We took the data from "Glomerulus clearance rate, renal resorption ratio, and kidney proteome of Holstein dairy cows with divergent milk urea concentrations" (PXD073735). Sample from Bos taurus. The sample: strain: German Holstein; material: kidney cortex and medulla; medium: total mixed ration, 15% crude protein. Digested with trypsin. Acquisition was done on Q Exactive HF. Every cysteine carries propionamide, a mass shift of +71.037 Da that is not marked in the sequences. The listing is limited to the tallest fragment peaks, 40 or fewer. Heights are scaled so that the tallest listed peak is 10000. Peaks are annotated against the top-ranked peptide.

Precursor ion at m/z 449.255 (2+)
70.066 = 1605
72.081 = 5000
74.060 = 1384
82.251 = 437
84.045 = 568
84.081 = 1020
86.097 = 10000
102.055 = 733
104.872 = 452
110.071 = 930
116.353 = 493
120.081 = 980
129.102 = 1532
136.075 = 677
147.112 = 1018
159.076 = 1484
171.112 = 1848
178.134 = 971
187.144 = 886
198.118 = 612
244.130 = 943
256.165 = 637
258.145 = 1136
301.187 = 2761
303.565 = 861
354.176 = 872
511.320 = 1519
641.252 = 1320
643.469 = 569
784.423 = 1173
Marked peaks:
147.112  y1
301.187  y3
511.320  y5
256.165  y5(2+)
784.423  y8
171.112  b2
258.145  b3
129.102  y1-H2O
70.066  immonium P
84.045  immonium E-H2O
84.081  immonium K-NH3
86.097  immonium L/I
102.055  immonium E
Peptide call: IGSEPLPGK
Probability correct: 99%
Chemical formula: C40H68N10O13; Monoisotopic mass: 896.4967 Da; Explained intensity: 58%; Organism: Bos taurus; Observed mass: 896.495 Da